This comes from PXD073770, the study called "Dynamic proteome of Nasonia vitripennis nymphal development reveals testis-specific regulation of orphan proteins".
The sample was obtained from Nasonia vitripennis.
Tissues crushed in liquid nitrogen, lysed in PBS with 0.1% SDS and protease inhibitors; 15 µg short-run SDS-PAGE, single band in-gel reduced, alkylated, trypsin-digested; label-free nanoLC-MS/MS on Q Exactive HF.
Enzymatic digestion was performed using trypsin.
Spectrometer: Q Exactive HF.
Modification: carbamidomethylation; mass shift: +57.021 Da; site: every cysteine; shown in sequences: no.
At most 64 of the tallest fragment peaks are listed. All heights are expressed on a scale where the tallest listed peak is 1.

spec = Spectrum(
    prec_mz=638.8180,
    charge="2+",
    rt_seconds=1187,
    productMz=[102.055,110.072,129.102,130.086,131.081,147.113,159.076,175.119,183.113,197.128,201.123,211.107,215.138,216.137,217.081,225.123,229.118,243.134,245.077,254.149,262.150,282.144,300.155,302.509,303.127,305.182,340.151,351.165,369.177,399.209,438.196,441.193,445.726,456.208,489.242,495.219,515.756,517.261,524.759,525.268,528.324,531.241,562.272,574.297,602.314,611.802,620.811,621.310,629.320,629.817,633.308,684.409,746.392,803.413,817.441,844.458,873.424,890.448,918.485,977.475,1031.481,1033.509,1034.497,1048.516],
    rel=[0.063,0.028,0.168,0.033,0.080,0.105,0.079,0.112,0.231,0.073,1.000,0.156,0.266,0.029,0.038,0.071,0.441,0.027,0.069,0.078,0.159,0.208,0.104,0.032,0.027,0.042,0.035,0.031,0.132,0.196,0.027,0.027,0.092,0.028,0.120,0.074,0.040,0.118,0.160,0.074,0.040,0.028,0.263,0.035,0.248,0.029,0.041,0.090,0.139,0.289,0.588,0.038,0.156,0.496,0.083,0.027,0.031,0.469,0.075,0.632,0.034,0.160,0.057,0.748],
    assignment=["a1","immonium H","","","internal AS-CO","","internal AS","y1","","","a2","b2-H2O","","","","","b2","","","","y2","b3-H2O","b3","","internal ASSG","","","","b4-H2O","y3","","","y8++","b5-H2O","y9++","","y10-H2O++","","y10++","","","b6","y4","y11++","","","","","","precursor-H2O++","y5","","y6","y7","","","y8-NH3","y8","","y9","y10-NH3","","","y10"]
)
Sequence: EVASSGIAYHSR
Reliability: 0.99
Modifications: none; Calculated monoisotopic mass: 1275.6208 Da; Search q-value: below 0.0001; Observed mass: 1275.621 Da